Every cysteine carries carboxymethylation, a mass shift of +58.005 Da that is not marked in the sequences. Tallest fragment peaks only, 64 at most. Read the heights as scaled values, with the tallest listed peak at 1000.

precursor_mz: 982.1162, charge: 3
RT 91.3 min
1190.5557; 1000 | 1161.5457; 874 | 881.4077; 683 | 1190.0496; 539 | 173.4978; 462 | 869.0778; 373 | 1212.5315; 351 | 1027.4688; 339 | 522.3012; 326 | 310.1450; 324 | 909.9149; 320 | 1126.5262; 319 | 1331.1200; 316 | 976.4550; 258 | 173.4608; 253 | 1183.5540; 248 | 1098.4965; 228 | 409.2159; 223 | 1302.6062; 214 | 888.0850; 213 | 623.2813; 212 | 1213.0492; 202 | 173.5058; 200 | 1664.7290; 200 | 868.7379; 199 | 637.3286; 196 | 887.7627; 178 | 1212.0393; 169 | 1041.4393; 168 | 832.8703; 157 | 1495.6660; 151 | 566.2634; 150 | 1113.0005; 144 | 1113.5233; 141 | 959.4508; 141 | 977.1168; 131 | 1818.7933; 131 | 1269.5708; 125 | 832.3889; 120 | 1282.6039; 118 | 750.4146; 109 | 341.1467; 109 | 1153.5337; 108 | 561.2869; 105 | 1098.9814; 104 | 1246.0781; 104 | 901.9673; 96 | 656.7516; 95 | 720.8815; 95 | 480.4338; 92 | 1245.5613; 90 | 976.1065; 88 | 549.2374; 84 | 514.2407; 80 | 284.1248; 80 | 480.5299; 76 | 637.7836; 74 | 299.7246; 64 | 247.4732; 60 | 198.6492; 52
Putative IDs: unknown
Measured neutral mass: 2943.327 Da

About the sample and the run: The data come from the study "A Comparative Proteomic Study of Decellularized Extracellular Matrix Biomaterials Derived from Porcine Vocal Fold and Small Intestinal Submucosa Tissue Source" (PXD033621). The sample analysed here came from Sus scrofa. Conditions of this sample: material: small intestinal submucosa; treatment: decellularized (commercial). The proteins were cleaved with trypsin. Acquired on Orbitrap Fusion.